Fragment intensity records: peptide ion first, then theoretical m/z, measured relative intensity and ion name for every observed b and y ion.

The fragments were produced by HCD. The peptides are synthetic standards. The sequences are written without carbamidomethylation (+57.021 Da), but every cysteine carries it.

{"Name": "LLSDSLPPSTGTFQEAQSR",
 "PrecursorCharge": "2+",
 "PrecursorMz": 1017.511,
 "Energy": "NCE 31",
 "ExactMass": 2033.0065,
 "x": [175.119,227.175,262.151,314.207,390.210,429.234,461.247,516.266,590.289,606.286,629.350,654.813,703.339,759.881,1023.485,1405.671],
 "int": [101,239,46,179,99,155,141,463,38,5,82,105,999,13,3,58],
 "ann": ["y1","b2","y2","b3","y3","b4","y4","b5","y5","y11(2+)","b6","y12(2+)","y13(2+)","y14(2+)","y9","y13"]}

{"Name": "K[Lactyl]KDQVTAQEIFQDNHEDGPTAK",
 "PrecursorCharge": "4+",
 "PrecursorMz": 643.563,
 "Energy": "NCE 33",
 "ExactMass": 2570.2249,
 "x": [147.113,218.150,258.145,286.656,329.218,386.714,416.250,422.232,427.704,444.245,473.272,484.725,542.239,550.783,572.304,588.299,606.268,671.372,679.802,717.341,736.344,772.420,800.866,843.457,854.400,864.895,900.413,950.937,968.443,971.516,1083.470,1100.558,1211.529,1358.597,1471.681],
 "int": [446,258,121,54,92,368,252,97,54,361,663,119,113,105,961,214,187,625,999,242,544,326,395,334,227,43,135,73,192,70,400,195,131,334,91],
 "ann": ["y1","y2","b6(3+)","b4(2+)","b2","b6(2+)","y4","b7(2+)","y8(2+)","b3","y5","y9(2+)","y10(2+)","b9(2+)","b4","y6","y11(2+)","b5","y12(2+)","y7","y13(2+)","b6","y14(2+)","b7","y8","y15(2+)","y16(2+)","y17(2+)","y9","b8","y10","b9","y11","y12","y13"]}

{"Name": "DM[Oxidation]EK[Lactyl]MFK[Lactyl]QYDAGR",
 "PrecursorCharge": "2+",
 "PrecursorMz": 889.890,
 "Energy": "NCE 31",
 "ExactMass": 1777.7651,
 "x": [175.119,232.140,263.070,303.178,355.167,392.112,418.204,455.225,528.759,581.268,592.228,594.279,694.337,709.326,723.269,870.337,909.442,1056.511,1070.453,1187.551,1361.575,1387.667,1516.710,1547.639],
 "int": [486,456,679,590,44,316,369,17,32,582,713,38,86,694,219,22,719,825,132,999,22,203,265,26],
 "ann": ["y1","y2","b2","y3","y6(2+)","b3","y4","y7(2+)","y8(2+)","y5","b4","y9(2+)","y10(2+)","y6","b5","b6","y7","y8","b7","y9","b9","y10","y11","b11"]}

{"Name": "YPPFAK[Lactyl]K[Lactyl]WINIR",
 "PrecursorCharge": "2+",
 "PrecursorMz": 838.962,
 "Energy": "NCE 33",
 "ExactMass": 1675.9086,
 "x": [175.119,261.123,288.203,358.176,402.246,515.330,551.324,576.282,660.377,701.409,708.904,757.430,776.398,901.525,976.514,1101.641,1172.679,1319.747,1416.800,1513.853],
 "int": [133,126,42,22,77,79,20,24,14,150,205,726,48,188,21,158,237,146,999,16],
 "ann": ["y1","b2","y2","b3","y3","y4","y7(2+)","b5","y9(2+)","y5","y10(2+)","y11(2+)","b6","y6","b7","y7","y8","y9","y10","y11"]}

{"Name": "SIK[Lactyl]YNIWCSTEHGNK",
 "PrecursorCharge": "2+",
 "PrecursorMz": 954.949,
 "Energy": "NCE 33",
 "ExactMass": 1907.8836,
 "x": [201.123,261.156,318.177,401.239,455.236,678.346,685.326,772.358],
 "int": [213,92,169,999,606,89,216,265],
 "ann": ["b2","y2","y3","b3","y4","b5","y6","y7"]}

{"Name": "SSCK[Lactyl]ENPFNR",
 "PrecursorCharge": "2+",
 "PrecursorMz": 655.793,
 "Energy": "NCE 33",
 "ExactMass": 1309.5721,
 "x": [175.071,175.119,289.162,324.167,436.230,533.283,647.326,776.369,976.485],
 "int": [485,433,167,49,71,999,619,835,481],
 "ann": ["b2","y1","y2","y5(2+)","y3","y4","y5","y6","y7"]}

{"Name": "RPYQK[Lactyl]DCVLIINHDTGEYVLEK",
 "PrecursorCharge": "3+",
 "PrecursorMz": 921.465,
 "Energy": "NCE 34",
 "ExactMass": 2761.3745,
 "x": [147.113,389.239,860.426,1190.569],
 "int": [999,348,411,350],
 "ann": ["y1","y3","b6","y10"]}

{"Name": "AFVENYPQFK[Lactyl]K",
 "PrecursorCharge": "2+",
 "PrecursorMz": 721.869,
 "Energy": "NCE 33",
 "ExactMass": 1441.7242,
 "x": [147.113,219.113,318.181,347.229,360.208,447.224,494.297,622.356,719.409,724.330,882.472,996.515,1125.557,1224.626],
 "int": [152,679,126,209,34,44,250,47,999,22,221,245,297,145],
 "ann": ["y1","b2","b3","y2","y5(2+)","b4","y3","y4","y5","b6","y6","y7","y8","y9"]}

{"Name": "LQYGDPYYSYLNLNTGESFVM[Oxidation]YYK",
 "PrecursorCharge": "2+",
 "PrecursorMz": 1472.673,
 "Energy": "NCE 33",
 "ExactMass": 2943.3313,
 "x": [242.150,310.176,473.239,577.262,620.275,1354.598],
 "int": [999,258,451,428,740,334],
 "ann": ["b2","y2","y3","b5","y4","y11"]}

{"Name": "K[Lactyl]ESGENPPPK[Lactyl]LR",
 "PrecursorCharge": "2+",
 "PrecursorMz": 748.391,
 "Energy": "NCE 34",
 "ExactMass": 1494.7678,
 "x": [175.119,288.203,330.166,390.242,417.198,585.372,603.262,661.335,682.425,717.305,779.477,893.520,1022.563,1079.584,1166.616,1295.659],
 "int": [613,110,234,77,132,91,48,225,278,68,999,260,36,106,354,48],
 "ann": ["y1","y2","b2","y6(2+)","b3","y4","b5","b11(2+)","y5","b6","y6","y7","y8","y9","y10","y11"]}

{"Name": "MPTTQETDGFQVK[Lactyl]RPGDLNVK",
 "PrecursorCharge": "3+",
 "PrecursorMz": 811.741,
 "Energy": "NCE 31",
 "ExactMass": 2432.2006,
 "x": [147.113,229.101,246.181,330.148,360.224,371.708,431.196,449.759,473.308,549.817,559.254,599.351,663.380,688.297,742.409,765.425,789.345,822.939,873.463,898.510,937.984,980.957,1002.013,1037.499,1052.537,1098.627,1103.061,1108.462,1151.587,1236.520,1335.589,1529.844,1644.870],
 "int": [104,17,19,29,7,3,3,14,27,440,8,7,1,23,32,36,14,13,7,11,35,13,4,2,25,999,35,2,20,3,4,2,9],
 "ann": ["y1","b2","y2","b3","y3","y7(2+)","b4","y8(2+)","y4","y9(2+)","b5","y10(2+)","y11(2+)","b6","y7","y13(2+)","b7","y14(2+)","y15(2+)","y8","y16(2+)","b17(2+)","y17(2+)","b18(2+)","y18(2+)","y9","y19(2+)","b10","y20(2+)","b11","b12","y13","y14"]}

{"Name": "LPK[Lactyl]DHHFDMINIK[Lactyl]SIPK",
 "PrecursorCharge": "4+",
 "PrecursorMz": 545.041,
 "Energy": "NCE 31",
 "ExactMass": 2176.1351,
 "x": [147.113,211.144,244.166,354.838,357.250,379.245,400.706,411.260,444.282,474.240,526.287,531.754,597.274,644.398,653.816,663.346,689.376,710.838,757.482,767.380,800.405,871.525,1193.541],
 "int": [127,84,999,87,102,157,140,11,192,39,28,588,412,370,55,46,24,707,32,204,129,37,38],
 "ann": ["y1","b2","y2","b8(3+)","y3","y6(2+)","b6(2+)","b3","y4","b7(2+)","b4","b8(2+)","b9(2+)","y5","b10(2+)","b5","y11(2+)","b11(2+)","y6","b12(2+)","b6","y7","b9"]}